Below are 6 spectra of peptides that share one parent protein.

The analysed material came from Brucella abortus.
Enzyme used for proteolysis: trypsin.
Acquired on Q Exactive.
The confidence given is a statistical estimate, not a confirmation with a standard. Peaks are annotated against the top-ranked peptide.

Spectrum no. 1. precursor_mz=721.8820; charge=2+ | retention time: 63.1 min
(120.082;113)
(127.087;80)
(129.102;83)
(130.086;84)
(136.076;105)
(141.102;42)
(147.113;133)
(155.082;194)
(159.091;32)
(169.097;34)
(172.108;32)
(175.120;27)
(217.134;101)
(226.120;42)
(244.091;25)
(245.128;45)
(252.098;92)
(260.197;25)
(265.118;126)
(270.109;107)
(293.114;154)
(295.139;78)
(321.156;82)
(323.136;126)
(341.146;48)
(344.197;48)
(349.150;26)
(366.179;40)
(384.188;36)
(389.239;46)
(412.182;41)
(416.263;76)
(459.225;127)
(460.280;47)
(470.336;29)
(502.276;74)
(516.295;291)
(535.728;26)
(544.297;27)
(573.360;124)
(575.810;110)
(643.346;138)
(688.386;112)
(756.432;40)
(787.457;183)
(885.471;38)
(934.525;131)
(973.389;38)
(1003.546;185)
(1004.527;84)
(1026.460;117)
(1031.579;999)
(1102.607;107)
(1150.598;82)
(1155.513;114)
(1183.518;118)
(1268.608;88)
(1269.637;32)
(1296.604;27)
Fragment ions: 147.11 [y1], 389.24 [y3], 460.28 [y4], 573.36 [y5], 688.39 [y6], 787.46 [y7], 934.53 [y8], 1031.58 [y9], 516.30 [y9++], 1102.61 [y10], 244.09 [b3], 341.15 [b4], 412.18 [b5], 129.10 [y1-H2O], 130.09 [y1-NH3], 323.14 [b4-H2O], 384.19 [a5], 127.09 [int. GP-CO], 141.10 [int. PA-CO], 155.08 [int. GP], 169.10 [int. PA], 217.13 [int. PF-CO], 226.12 [int. GPA], 245.13 [int. PF], 270.11 [int. DGP], 344.20 [int. PFV], 459.23 [int. PFVD], 643.35 [int. PFVDLA], 120.08 [F immonium]
Matches: {"ADGPAPFVDLALEK": "99%"}

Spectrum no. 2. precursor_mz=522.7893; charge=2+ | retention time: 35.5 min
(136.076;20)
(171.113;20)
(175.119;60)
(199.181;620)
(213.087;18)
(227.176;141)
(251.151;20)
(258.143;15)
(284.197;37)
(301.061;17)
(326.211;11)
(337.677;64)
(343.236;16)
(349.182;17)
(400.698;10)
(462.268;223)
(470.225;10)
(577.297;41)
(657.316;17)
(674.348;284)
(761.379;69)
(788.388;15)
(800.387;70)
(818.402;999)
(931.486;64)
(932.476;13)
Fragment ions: 175.12 [y1], 349.18 [y3], 462.27 [y4], 577.30 [y5], 674.35 [y6], 337.68 [y6++], 761.38 [y7], 818.40 [y8], 931.49 [y9], 227.18 [b2], 284.20 [b3], 657.32 [y6-NH3], 800.39 [y8-H2O], 400.70 [y8-H2O++], 199.18 [a2], 171.11 [int. IG], 213.09 [int. PD], 258.14 [int. IGS]
Matches: {"LIGSPDLSSR": "99%"}

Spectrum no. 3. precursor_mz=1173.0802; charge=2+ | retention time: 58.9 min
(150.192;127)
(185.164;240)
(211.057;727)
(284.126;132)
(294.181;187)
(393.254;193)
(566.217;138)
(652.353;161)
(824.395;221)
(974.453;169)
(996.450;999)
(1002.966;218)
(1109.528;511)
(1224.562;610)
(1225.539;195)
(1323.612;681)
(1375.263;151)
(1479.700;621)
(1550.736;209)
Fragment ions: 294.18 [y2], 393.25 [y3], 652.35 [y5], 824.40 [y7], 996.45 [y9], 1109.53 [y10], 1224.56 [y11], 1323.61 [y12], 1479.70 [y14], 1550.74 [y15], 974.45 [y19++], 1002.97 [y20++], 185.16 [a2], 284.13 [int. PGE]
Matches: {"VIQGPGENAGVVDIGDGDC[+57.0215]VVFK": "99%"}

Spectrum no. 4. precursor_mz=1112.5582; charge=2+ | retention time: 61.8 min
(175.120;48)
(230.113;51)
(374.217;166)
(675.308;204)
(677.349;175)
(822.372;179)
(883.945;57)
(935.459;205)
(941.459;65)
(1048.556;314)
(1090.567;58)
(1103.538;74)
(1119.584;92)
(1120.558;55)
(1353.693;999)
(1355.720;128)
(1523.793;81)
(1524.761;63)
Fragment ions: 175.12 [y1], 374.22 [y3], 675.31 [y6], 822.37 [y7], 935.46 [y8], 1048.56 [y9], 1119.58 [y10], 1353.69 [y12], 677.35 [y12++], 1523.79 [y14], 883.95 [y17++], 941.46 [y18++], 230.11 [b3], 1103.54 [precursor-H2O++]
Matches: {"GATLDAGDGLPHALLFGEDQAR": "99%"}

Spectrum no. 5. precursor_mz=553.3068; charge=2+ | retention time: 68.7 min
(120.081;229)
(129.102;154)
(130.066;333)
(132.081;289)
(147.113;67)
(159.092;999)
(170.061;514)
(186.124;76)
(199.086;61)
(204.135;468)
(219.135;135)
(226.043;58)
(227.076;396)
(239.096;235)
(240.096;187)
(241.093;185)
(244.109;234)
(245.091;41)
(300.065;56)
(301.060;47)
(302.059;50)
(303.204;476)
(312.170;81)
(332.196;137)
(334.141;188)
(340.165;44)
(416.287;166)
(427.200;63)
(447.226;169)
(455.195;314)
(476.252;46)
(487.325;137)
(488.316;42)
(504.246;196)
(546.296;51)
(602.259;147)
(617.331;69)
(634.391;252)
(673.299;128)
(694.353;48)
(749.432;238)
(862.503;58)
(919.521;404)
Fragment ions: 147.11 [y1], 204.14 [y2], 303.20 [y3], 416.29 [y4], 487.33 [y5], 634.39 [y6], 862.50 [y8], 919.52 [y9], 244.11 [b2], 129.10 [y1-H2O], 186.12 [y2-H2O], 332.20 [int. FAI], 334.14 [int. DFA], 447.23 [int. LDFA], 120.08 [F immonium], 159.09 [W immonium]
Matches: {"WGLDFAIVGK": "99%"}

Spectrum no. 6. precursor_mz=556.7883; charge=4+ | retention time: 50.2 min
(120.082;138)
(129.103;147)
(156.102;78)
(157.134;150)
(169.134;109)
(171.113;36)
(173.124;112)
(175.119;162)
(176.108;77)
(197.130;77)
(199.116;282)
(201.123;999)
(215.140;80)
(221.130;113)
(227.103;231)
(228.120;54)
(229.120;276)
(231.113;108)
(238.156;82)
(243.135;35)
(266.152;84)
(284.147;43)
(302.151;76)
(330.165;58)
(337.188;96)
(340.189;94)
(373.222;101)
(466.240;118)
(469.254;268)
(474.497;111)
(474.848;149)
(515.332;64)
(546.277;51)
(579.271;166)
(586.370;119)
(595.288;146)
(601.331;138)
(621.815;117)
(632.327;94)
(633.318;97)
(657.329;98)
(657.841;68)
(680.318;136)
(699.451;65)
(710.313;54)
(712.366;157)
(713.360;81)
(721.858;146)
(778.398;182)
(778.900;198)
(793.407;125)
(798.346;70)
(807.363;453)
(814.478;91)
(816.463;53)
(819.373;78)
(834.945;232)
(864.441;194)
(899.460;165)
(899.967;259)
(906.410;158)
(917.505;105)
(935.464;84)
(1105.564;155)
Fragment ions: 175.12 [y1], 466.24 [y3], 595.29 [y4], 710.31 [y5], 807.36 [y6], 935.46 [y7], 1105.56 [y9], 621.82 [y10++], 657.33 [y11++], 721.86 [y12++], 778.40 [y13++], 834.95 [y14++], 899.46 [y15++], 632.33 [y16+++], 474.50 [y16++++], 229.12 [b2], 330.17 [b3], 201.12 [a2], 340.19 [int. PEL], 778.90 [y13++ iso1], 899.97 [y15++ iso1]
Matches: {"DITPELIEAHGLKPDEYQR": "99%"}
Looks chimeric with: FTALTPC[+57.0215]FR/2 at m/z 556.78, with 579.27 [y4], 680.32 [y5], 793.41 [y6], 864.44 [y7]

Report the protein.
Phosphoribosylformylglycinamidine synthase subunit PurL (purL, Q57DR8).

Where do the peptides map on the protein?
DITPELIEAHGLKPDEYQR (8-26), VIQGPGENAGVVDIGDGDCVVFK (70-92), WGLDFAIVGK (337-346), LIGSPDLSSR (408-417), ADGPAPFVDLALEK (598-611), GATLDAGDGLPHALLFGEDQAR (651-672).

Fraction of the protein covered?
The protein has 740 residues and they cover 98 of them (13%).